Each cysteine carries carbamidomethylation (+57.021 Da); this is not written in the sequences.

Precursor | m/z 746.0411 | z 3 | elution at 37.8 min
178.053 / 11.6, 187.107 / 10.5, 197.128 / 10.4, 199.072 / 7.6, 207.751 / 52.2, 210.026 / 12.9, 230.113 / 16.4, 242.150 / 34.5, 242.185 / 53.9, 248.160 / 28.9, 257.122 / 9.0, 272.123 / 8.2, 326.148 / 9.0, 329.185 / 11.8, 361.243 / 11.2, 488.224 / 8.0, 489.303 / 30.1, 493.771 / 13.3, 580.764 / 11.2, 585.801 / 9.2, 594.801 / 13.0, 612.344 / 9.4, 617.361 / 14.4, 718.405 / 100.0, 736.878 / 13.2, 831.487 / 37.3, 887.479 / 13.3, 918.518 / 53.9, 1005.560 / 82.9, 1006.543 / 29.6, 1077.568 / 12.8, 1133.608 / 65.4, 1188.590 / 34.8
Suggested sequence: AAVSNSTGADTQGASSLTQQLTK, probability 99%
Modifications: none
Chemical formula: C90H154N28O38
Precursor error: +1.6 ppm
Matched intensity: 60%
Neutral mass: 2235.101 Da
Order taken from the database: A1-V3, N5-Q12, G13-A14, T22-K23
Peak assignments:
mz,ion
187.107,int(VS)
230.113,int(TQ)
242.150,b3
248.160,y2
257.122,int(QQ)
329.185,b4
361.243,y3
489.303,y4
617.361,y5
718.405,y6
831.487,y7
918.518,y8
1005.560,y9
1133.608,y11

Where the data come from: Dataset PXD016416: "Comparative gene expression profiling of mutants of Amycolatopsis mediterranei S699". Species: Amycolatopsis mediterranei S699. Sample conditions: material: cells. Proteins were digested with trypsin. Run on Q Exactive.